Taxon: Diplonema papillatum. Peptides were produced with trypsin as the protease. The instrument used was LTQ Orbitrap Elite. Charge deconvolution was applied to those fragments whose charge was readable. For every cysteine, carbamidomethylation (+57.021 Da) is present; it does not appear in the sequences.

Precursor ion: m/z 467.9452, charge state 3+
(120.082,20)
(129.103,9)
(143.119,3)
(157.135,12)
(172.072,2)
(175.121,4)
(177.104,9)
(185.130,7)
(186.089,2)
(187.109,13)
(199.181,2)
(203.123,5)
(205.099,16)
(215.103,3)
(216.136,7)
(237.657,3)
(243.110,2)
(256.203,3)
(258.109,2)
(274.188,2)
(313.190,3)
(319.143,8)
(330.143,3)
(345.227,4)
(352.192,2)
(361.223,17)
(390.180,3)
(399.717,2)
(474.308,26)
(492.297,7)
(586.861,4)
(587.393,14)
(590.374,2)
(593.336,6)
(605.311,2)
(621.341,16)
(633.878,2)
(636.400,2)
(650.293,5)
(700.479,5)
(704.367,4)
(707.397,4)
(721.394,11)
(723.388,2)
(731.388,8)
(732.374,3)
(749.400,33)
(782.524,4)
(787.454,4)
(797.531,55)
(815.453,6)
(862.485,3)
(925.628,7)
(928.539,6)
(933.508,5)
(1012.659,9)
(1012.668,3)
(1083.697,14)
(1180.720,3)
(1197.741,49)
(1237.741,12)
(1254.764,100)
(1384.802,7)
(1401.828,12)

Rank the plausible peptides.
FGNASKPLLLSVR
Chance of being right: 0.99
Not ruled out: none close

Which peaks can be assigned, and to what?
y12 at 1254.764, y7 at 797.531, y11 at 1197.741, y4 at 474.308, F immonium at 120.082, y3 at 361.223, b2 at 205.099, y5 at 587.393, y10 at 1083.697, int SV at 187.109, y12-NH3 at 1237.741, prec at 1401.828, a2 at 177.104, y9 at 1012.659, b3 at 319.143, y8 at 925.628, int SK at 216.136, b9 at 928.539, b8 at 815.453, y6 at 700.479, y1 at 175.121, a8 at 787.454, y11-NH3 at 1180.720, y4(2+) at 237.657, int SKP at 313.190, int GNAS at 330.143, b4 at 390.180, b6 at 605.311, int NA at 186.089, int GN at 172.072, int GNA at 243.110, y11-H2O(2+) at 590.374, y2 at 274.188, b8-NH3(2+) at 399.717

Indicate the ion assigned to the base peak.
The peak at m/z 1254.764 belongs to y12, i.e. the last 12 residues (GNASKPLLLSVR), charge 1+.

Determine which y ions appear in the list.
y1, y2, y3, y4, y5, y6, y7, y8, y9, y10, y11 and y12.